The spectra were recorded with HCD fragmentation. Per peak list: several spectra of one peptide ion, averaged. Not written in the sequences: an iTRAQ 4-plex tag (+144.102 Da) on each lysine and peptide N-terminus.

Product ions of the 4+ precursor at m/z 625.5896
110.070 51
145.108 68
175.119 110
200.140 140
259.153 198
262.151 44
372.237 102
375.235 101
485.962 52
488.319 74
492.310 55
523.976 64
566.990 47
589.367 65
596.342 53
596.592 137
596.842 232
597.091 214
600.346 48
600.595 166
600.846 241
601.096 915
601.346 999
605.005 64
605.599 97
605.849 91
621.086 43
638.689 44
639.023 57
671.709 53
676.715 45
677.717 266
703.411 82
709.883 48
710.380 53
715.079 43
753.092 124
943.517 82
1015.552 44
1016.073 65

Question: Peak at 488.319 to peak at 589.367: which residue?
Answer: Here the gap is 101.048, a match for threonine (T) with its residue mass of 101.048.

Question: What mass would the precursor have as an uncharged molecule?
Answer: Evaluating 4 × (m/z − 1.00728) gives 2498.329 Da.

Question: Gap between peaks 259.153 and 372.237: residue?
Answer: It works out to 113.084, which fits leucine or isoleucine (L/I) (residue mass 113.084).

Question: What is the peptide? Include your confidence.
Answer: NIPLKEMKS(ph)NENTIISR
P(correct): 98%
Competing matches: none

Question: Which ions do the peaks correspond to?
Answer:
prec-H3PO4++++ M+1	601.346
prec-H3PO4++++	601.096
b1	259.153
y1	175.119
b2	372.237
y3	375.235
y6	703.411
y4	488.319
cleaved tag	145.108
y5	589.367
b6++	492.310
y11-H3PO4++ M+1	710.380
y11-H3PO4++	709.883
y2	262.151
prec-H2O++++	621.086

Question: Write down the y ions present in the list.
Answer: y1, y2, y3, y4, y5 and y6.